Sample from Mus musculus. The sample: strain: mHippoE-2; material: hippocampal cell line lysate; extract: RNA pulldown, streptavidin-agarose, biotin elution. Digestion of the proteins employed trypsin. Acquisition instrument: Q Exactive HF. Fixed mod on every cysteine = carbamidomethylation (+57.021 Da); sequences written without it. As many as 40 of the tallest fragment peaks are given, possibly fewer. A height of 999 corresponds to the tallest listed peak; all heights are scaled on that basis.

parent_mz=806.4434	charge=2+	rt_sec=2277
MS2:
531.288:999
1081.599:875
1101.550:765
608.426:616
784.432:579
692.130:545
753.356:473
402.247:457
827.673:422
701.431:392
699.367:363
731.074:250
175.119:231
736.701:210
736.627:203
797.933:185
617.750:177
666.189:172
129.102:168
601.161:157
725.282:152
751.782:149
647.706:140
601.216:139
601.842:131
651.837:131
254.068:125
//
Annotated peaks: y1+ at 175.119, y4+ at 402.247, y5+ at 531.288, y11+ at 1101.550, b10+ at 1081.599, p-NH3++ at 797.933
Best hit: IIQRPVTTGDEGGLR [good]
Mods: none
Elemental formula: C68H118N22O23
Calculated mass: 1610.8740 Da
Error: -1.1 ppm
Explained intensity: 38%
Bonds covered: 4 of 14
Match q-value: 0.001
Taxon: Mus musculus
Observed mass: 1610.872 Da